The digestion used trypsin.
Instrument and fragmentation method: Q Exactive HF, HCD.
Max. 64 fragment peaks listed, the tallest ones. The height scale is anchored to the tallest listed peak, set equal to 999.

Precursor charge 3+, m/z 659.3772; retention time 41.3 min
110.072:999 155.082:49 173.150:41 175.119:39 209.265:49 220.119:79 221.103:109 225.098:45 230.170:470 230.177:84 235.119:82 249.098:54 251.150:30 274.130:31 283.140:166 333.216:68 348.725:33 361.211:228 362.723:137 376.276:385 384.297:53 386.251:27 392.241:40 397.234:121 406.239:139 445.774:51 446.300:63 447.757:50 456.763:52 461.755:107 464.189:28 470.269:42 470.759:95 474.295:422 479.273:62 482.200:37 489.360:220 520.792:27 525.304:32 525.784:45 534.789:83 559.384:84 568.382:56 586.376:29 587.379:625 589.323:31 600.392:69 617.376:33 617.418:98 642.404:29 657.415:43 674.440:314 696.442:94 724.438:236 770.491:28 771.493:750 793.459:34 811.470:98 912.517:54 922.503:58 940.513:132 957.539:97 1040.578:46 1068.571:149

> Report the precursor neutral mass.
First m/z − 1.00728, then × 3: 1975.110 Da.

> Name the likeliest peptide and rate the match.
(+229.16)-MLLHSEQHPGQLK(+229.16) (very high)

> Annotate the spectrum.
[(110.072, "immonium H"), (155.082, "int(PG)"), (225.098, "int(HS)"), (230.170, "intact tag"), (235.119, "int(HP)"), (251.150, "int(LH)"), (283.140, "int(PGQ)"), (333.216, "a1"), (361.211, "b1"), (362.723, "b4(2+)"), (376.276, "y1"), (386.251, "y5(2+)"), (397.234, "b5-18(2+)"), (406.239, "b5(2+)"), (446.300, "a2"), (461.755, "b6-18(2+)"), (470.759, "b6(2+)"), (474.295, "b2"), (482.200, "int(HSEQ)"), (489.360, "y2"), (525.784, "b7-18(2+)"), (534.789, "b7(2+)"), (559.384, "a3"), (587.379, "b3"), (600.392, "y3-17"), (617.418, "y3"), (657.415, "y4-17"), (674.440, "y4"), (696.442, "a4"), (724.438, "b4"), (771.493, "y5"), (793.459, "b5-18"), (811.470, "b5"), (912.517, "a6"), (922.503, "b6-18"), (940.513, "b6"), (1040.578, "a7"), (1068.571, "b7")]

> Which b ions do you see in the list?
b1, b2, b3, b4, b5, b6 and b7.

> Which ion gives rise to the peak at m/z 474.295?
For m/z 474.295, the assignment is b2: the first 2 residues (ML), charge 1+.

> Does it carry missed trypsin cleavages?
Missed sites: 0.